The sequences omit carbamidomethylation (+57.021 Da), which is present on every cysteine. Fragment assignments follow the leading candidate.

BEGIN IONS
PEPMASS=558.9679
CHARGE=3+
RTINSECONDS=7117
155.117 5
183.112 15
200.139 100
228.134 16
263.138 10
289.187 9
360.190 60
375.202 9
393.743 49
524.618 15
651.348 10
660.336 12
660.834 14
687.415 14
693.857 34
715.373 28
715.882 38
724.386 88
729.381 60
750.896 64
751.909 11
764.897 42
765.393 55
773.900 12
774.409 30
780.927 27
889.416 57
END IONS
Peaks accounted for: y3 = 289.187, y6 = 687.415, y7^2+ = 393.743, y13^2+ = 724.386, y14^2+ = 780.927, b2 = 228.134, b3 = 375.202, b8 = 889.416, b12^2+ = 693.857, b13^2+ = 729.381, b14^2+ = 764.897, y13-18^2+ = 715.373, a2 = 200.139, y13-18^2+ iso1 = 715.882, b14^2+ iso1 = 765.393
Assignment: NLFREGGDVIREAAK (0.99)
Modified residues: none
Chemical formula: C72H119N23O23
Precursor error: -1.8 ppm
Cleavages seen: 8 of 14
Observed mass: 1673.882 Da

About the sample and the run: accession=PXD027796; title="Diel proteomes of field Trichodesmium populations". Recorded for this sample: organism: Trichodesmium; material: colonies of mixed morphology; setting: open ocean surface, subtropical Atlantic; extract: SDS protein extract, tryptic digest. Protease used: trypsin. Instrument used: Q Exactive HF.